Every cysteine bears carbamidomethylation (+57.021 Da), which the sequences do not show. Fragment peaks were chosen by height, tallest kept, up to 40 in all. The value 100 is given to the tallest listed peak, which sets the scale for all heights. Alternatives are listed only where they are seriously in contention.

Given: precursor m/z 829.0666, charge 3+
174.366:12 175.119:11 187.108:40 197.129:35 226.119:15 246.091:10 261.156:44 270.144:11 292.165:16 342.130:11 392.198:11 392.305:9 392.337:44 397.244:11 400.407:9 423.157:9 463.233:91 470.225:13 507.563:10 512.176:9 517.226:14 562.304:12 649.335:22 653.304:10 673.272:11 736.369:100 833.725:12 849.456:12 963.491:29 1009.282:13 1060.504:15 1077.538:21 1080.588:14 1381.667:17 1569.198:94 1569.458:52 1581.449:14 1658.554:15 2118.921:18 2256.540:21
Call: SVSNESSSPVLSSFNNLSSVAMNK [0.90]
Modified residues: none
Calculated mass: 2484.1802 Da
Precursor mass error: -0.9 ppm
Share of listed intensity explained: 51%
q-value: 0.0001
From protein: Ras-associating domain-containing protein (A0A3Q0KQU8)
Precursor neutral mass: 2484.178 Da
Ion assignments: 736.369 is y7, 463.233 is y4, 261.156 is y2, 187.108 is b2, 197.129 is internal PV, 963.491 is y9, 649.335 is y6, 1077.538 is y10, 1060.504 is y10-NH3, 517.226 is b5, 849.456 is y8, 562.304 is y5, 392.198 is y3, 673.272 is b7-H2O, 397.244 is internal SPVL, 246.091 is internal MN

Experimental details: Sampled organism(s): Schistosoma mansoni. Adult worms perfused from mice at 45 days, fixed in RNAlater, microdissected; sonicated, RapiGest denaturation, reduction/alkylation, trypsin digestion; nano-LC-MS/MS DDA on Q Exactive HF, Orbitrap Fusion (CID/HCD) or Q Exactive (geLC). Experimental condition: material: esophageal fragment; time: adult, 45 days after mouse infection. Enzyme: trypsin.